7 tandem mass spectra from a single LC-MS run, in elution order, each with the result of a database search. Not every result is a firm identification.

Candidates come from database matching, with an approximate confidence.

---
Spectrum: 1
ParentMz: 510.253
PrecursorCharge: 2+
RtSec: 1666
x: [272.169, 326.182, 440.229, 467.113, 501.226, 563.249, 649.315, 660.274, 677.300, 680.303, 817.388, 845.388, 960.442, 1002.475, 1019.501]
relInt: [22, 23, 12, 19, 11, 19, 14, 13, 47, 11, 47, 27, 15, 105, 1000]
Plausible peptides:
  RENYNPAR (confidence 0.90)
Marked peaks:
1019.501	precursor
677.300	b5
845.388	b7
326.182	y3-NH3
563.249	b4
660.274	b5-NH3
440.229	y4-NH3

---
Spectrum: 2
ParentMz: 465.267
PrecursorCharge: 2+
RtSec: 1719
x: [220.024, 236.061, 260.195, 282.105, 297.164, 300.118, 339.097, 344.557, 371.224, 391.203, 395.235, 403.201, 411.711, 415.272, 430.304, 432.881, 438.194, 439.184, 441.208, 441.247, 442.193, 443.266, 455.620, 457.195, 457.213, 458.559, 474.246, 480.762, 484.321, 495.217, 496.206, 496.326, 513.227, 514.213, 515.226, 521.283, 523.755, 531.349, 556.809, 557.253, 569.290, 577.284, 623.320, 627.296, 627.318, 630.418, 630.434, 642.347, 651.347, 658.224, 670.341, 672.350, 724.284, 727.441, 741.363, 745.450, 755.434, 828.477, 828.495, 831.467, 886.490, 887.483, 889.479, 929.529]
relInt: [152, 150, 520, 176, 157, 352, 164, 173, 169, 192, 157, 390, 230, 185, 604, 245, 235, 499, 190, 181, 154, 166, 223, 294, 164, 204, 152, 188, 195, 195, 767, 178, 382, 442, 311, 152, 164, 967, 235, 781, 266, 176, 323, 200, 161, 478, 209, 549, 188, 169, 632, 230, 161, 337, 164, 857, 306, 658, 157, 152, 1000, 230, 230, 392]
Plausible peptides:
  TT(-h2o)DVTGIIK (confidence 0.75)
  TTD(-h2o)VTGIIK (confidence 0.05)
  T(-h2o)TDVTGIIK (confidence 0.05)
The fragments leave the site open.
Marked peaks (top candidate):
531.349	y5
745.450	y7
557.253	b6
828.477	y8
670.341	b7
430.304	y4
642.347	a7
260.195	y2
630.418	y6
929.529	precursor
300.118	b3
727.441	y7-H2O
282.105	b3-H2O

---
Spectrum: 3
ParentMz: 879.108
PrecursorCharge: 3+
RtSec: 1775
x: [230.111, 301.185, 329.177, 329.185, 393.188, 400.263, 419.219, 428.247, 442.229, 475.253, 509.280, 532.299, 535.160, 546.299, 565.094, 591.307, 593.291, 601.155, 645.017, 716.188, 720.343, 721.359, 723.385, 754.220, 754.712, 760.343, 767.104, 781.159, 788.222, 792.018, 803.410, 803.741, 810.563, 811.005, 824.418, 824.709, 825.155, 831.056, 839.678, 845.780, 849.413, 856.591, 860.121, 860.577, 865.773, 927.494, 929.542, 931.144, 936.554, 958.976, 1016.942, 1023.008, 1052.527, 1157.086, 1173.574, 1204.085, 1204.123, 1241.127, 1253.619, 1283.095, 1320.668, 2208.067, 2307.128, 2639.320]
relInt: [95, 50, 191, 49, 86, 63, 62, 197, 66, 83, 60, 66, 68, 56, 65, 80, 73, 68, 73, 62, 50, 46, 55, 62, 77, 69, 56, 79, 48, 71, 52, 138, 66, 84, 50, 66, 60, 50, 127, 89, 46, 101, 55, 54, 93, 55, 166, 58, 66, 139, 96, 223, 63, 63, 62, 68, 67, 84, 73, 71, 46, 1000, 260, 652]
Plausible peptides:
  TGAVVYEGAIDDKPTN(deam)KVEDIQGSK (confidence 0.65)
  something unlisted (confidence 0.35)
Marked peaks:
2208.067	y20
2307.128	y21
1023.008	y19++
428.247	b5
230.111	b3
591.307	b6
442.229	int. DKPT
532.299	y5
1052.527	b20++
419.219	y4
301.185	a4
720.343	b7
329.185	b4

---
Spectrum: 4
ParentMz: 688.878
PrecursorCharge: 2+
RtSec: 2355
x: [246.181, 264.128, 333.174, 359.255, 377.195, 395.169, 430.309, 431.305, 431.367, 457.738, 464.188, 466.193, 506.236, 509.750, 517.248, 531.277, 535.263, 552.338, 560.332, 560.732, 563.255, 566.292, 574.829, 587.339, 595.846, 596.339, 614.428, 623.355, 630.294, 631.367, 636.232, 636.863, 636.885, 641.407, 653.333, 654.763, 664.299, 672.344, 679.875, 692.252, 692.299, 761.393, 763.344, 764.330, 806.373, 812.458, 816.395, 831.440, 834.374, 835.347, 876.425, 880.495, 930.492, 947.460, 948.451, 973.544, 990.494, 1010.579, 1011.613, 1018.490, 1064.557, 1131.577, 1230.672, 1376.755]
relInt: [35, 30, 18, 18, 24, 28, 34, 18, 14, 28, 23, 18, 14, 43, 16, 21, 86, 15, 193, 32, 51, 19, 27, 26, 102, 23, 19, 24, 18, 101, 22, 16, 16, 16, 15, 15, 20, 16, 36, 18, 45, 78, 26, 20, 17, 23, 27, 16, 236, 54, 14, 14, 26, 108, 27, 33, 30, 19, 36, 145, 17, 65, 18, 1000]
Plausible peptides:
  DAAHS(-h2o)VEAAIALVK (confidence 0.70)
  DAAHSVE(-h2o)AAIALVK (confidence 0.15)
The fragments leave the site open.
Marked peaks (top candidate):
1376.755	precursor
834.374	b9
560.332	y11++
1018.490	b11
947.460	b10
595.846	y12++
631.367	y13++
535.263	a6
1131.577	b12
563.255	b6
692.299	b7
509.750	b11++
679.875	precursor-H2O++
246.181	y2
430.309	y4
990.494	a11
395.169	b4
587.339	y12-NH3++
763.344	b8
377.195	int. AHS(-h2o)V
464.188	b5
566.292	b12++
614.428	y6
1230.672	b13

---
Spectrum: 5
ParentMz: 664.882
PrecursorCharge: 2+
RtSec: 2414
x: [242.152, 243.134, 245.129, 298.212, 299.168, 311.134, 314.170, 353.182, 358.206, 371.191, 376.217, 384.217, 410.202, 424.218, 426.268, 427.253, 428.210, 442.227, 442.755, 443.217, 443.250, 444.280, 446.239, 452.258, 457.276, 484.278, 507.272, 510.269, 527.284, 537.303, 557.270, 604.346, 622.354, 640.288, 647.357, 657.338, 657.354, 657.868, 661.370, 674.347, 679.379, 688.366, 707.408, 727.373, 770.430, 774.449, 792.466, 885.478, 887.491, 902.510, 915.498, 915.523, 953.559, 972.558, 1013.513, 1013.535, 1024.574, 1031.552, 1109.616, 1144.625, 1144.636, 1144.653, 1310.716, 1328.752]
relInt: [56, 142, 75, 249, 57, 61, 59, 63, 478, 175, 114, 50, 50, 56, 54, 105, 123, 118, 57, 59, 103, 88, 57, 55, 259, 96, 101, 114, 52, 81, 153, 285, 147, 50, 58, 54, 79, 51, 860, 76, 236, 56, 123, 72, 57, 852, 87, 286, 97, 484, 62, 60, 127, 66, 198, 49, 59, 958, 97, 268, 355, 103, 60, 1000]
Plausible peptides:
  ALIEQLGFVAAS(-h2o)K (confidence 0.85)
  something unlisted (confidence 0.15)
Marked peaks:
1328.752	precursor
1031.552	y10
661.370	y7
774.449	y8
902.510	y9
358.206	y4
1144.636	y11
885.478	y9-NH3
604.346	y6
457.276	y5
298.212	b3
371.191	int. IEQ
243.134	int. IE
707.408	b7-H2O
428.210	int. EQLG
427.253	b4
443.250	y9-NH3++
507.272	y10-H2O++
484.278	int. LIEQ
537.303	b5-H2O
353.182	int. IEQ-H2O
1024.574	b10-H2O
446.239	int. QLGF
299.168	int. QLG
442.755	y9-H2O++
242.152	int. QL
1013.535	y10-H2O

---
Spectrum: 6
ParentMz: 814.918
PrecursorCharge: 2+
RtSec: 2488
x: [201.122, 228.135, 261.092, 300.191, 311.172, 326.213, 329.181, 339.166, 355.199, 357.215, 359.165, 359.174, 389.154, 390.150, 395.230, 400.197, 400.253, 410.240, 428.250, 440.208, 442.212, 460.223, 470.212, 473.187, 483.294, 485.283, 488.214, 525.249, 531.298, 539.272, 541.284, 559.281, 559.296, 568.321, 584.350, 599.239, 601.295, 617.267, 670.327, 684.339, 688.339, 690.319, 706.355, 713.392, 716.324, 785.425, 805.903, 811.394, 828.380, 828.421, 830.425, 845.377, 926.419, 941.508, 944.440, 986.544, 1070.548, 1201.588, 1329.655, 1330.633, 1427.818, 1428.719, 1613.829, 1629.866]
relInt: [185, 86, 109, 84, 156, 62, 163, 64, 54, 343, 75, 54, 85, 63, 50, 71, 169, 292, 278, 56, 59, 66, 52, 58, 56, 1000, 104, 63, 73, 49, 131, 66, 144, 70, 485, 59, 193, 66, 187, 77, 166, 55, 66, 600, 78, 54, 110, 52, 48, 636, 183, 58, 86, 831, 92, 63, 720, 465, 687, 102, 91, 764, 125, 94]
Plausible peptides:
  TVVGAMELDEVLS(-h2o)QR (confidence 0.85)
  something unlisted (confidence 0.15)
Marked peaks:
485.283	y4
941.508	y8
1428.719	y13
1070.548	y9
1329.655	y12
828.421	y7
713.392	y6
584.350	y5
1201.588	y10
357.215	b4
410.240	b5-H2O
428.250	b5
601.295	y10++
670.327	b7-H2O
201.122	b2
400.253	a5
688.339	b7
311.172	int. LS(-h2o)Q
559.296	b6
541.284	b6-H2O
805.903	precursor-H2O++
261.092	int. ME
228.135	int. VGA
300.191	b3
531.298	a6
706.355	y13-NH3++
359.174	int. VGAM
811.394	y7-NH3

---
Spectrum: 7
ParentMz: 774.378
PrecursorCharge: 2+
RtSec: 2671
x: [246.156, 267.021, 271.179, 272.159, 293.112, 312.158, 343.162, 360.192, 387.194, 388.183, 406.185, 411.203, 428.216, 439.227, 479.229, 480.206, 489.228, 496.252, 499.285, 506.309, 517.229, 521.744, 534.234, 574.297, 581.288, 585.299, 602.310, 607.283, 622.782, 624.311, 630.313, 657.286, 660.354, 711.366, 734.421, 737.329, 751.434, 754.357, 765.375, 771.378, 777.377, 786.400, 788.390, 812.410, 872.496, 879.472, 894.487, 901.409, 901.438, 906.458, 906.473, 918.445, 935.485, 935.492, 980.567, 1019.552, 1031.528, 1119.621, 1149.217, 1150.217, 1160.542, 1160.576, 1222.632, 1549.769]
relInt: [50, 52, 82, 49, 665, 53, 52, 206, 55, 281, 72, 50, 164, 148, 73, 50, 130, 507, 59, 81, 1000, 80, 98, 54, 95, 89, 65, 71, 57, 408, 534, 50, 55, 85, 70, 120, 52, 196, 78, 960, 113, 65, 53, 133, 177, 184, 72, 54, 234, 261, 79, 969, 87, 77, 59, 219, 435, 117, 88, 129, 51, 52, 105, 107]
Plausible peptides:
  (pyro)-ELYELFFQGYTR (confidence 0.75)
  something unlisted (confidence 0.25)
Marked peaks:
517.229	b4
918.445	y7
771.378	y6
293.112	int. YE
630.313	b5
496.252	y4
1031.528	y8
624.311	y5
388.183	b3
360.192	a3
754.357	y6-NH3
439.227	y3
777.377	b6
765.375	precursor-H2O++
479.229	y4-NH3
607.283	y5-NH3
901.409	y7-NH3
1160.576	y9

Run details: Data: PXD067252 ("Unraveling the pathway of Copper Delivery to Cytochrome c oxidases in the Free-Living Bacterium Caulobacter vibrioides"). Taxon: Caulobacter vibrioides NA1000. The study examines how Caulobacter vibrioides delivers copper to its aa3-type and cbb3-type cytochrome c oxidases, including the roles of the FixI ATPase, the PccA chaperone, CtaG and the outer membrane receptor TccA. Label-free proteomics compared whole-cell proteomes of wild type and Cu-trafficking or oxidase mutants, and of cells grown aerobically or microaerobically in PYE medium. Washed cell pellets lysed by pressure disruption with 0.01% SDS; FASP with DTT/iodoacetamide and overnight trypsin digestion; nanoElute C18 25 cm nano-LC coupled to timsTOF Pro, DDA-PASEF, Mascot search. Experimental condition: strain: NA1000; material: whole cells. The protein sample was treated with trypsin for digestion. Data were collected on timsTOF Pro.